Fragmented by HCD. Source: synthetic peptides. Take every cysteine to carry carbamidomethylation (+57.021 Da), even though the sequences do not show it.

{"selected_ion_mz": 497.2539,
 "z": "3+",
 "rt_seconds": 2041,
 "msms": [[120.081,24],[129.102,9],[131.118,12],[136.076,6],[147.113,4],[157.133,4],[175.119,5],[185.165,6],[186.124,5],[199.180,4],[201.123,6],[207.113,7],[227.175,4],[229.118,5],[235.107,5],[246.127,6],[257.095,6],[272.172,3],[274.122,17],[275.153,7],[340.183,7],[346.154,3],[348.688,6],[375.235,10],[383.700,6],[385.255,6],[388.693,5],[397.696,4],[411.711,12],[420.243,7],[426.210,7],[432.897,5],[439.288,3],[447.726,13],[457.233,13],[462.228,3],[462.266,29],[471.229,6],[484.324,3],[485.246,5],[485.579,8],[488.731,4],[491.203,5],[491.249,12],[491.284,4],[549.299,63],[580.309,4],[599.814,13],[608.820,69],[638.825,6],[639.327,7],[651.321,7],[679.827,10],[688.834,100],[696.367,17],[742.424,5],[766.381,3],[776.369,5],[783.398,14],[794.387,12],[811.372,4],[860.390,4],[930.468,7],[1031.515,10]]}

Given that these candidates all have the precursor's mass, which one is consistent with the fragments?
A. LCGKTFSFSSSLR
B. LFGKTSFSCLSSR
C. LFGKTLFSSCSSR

Answer A: LCGKTFSFSSSLR. b and y ion matches: 17 for A, 3 for B and 3 for C.

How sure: 99%
Identified fragments: y12(2+) at 688.834, y11(2+) at 608.820, y5 at 549.299, y4 at 462.266, imm. F at 120.081, y6 at 696.367, b2 at 274.122, y7 at 783.398, y11-18(2+) at 599.814, b7 at 794.387, precursor-18(3+) at 491.249, y12-18(2+) at 679.827, y9 at 1031.515, y3 at 375.235, y8 at 930.468, int. FS-28 at 207.113, y5(2+) at 275.153, b8(2+) at 471.229, a2 at 246.127, int. SL at 201.123, y6(2+) at 348.688, y1 at 175.119, int. GK at 186.124, b7-18 at 776.369, b7-18(2+) at 388.693, int. FS at 235.107, b7(2+) at 397.696, y10(2+) at 580.309, b8-18(2+) at 462.228, int. CGK at 346.154